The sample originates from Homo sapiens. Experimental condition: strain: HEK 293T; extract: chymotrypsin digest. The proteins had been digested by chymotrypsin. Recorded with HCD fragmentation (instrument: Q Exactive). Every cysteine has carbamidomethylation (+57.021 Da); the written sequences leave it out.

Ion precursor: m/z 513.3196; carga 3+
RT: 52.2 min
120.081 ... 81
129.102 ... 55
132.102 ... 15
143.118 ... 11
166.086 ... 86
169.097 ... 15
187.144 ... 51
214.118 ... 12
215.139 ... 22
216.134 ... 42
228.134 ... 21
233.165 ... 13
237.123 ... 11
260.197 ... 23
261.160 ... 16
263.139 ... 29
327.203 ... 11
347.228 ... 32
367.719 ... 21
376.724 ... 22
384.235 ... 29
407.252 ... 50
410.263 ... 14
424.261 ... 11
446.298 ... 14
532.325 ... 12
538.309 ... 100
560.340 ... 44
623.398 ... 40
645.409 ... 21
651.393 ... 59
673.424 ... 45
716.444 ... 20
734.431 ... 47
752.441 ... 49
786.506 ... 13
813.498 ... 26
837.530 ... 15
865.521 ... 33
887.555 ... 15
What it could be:
  RNIPGITLLNVSKL (99%)
Modifications: none
Chemical formula: C69H124N20O19
Theoretical neutral mass: 1536.9352 Da
Taxon: Homo sapiens
Precursor neutral mass: 1536.937 Da
Stretches of unproven order: R1-I3, P4-G5
Marked peaks: 132.102 -> y(1) | 260.197 -> y(2) | 347.228 -> y(3) | 446.298 -> y(4) | 560.340 -> y(5) | 673.424 -> y(6) | 786.506 -> y(7) | 887.555 -> y(8) | 384.235 -> b(3) | 538.309 -> b(5) | 651.393 -> b(6) | 752.441 -> b(7) | 376.724 -> b(7) 2+ | 865.521 -> b(8) | 215.139 -> y(4)-NH3 2+ | 734.431 -> b(7)-H2O | 367.719 -> b(7)-H2O 2+ | 424.261 -> b(8)-H2O 2+ | 623.398 -> a(6) | 837.530 -> a(8) | 214.118 -> internal NV | 216.134 -> internal SK | 228.134 -> internal NI | 327.203 -> internal LNV
Likely interfering peptide: TIPAIIRPF, charge 2, m/z 514.32; its peaks: 166.086 -> y(1) | 263.139 -> y(2) | 532.325 -> y(4) | 645.409 -> y(5) | 716.444 -> y(6) | 813.498 -> y(7)